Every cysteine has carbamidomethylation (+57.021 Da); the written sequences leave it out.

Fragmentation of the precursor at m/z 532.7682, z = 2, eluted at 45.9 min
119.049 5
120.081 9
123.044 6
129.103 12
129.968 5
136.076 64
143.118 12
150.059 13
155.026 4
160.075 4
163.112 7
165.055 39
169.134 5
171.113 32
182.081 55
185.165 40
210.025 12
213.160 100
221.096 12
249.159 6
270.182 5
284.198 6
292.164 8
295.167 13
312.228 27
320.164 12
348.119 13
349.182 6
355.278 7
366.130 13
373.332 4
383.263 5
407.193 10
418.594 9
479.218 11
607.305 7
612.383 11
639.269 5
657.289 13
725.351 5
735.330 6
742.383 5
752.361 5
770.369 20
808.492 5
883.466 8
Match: YKDSYLLY (98%)
Mods: none | Molecular formula: C52H73N9O15 | Mass error: -0.7 ppm | Share of listed intensity explained: 36% | Cleavages seen: 5 of 7 | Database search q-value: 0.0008 | Specificity: one end was not made by the enzyme
Assignments: immonium Y (136.076), y1 (182.081), b2 (292.164), y2 (295.167), int(DSY-18) (348.119), int(DSY) (366.130), b3 (407.193), int(DSYL) (479.218), b5-18 (639.269), b5 (657.289), a6 (742.383), b6-18 (752.361), b6 (770.369), b7 (883.466)

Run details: Digestion protease: trypsin. Data were collected with HCD fragmentation on Q Exactive.